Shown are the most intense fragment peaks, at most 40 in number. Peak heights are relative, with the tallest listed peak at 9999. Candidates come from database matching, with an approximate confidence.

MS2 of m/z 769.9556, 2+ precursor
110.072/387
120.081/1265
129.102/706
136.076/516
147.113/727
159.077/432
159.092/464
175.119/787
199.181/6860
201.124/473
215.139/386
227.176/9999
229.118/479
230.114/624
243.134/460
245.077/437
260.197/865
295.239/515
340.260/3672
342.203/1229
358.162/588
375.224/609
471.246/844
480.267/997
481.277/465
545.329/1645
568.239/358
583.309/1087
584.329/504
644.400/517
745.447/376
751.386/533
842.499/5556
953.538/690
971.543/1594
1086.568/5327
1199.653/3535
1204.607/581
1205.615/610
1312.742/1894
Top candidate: LLLLDEPTVGLDIK
Match probability: 99%
Lower-ranked matches: none
Chemical formula: C71H123N15O22; Theoretical neutral mass: 1537.8967 Da; Bonds covered: 11 of 13; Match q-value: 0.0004
Peak assignments: 129.10 is y1-H2O | 147.11 is y1 | 199.18 is a2 | 201.12 is int. TV | 227.18 is b2 | 229.12 is int. LD | 245.08 is int. DE | 260.20 is y2 | 340.26 is b3 | 342.20 is int. LLD | 358.16 is int. LDE | 375.22 is y3 | 471.25 is int. LLDE | 545.33 is y5 | 583.31 is int. PTVGLD | 644.40 is y6 | 745.45 is y7 | 842.50 is y8 | 953.54 is y9-H2O | 971.54 is y9 | 1086.57 is y10 | 1199.65 is y11 | 1312.74 is y12

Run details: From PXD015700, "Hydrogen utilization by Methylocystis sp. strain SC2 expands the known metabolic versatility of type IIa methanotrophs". The sample under study is from Methylocystis hydrogenophila. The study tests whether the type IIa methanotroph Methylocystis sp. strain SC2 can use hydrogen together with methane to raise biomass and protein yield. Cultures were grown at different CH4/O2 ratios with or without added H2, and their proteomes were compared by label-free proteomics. The sample: strain: SC2; material: cells. The proteins were cleaved with trypsin. Spectra were acquired on Q Exactive.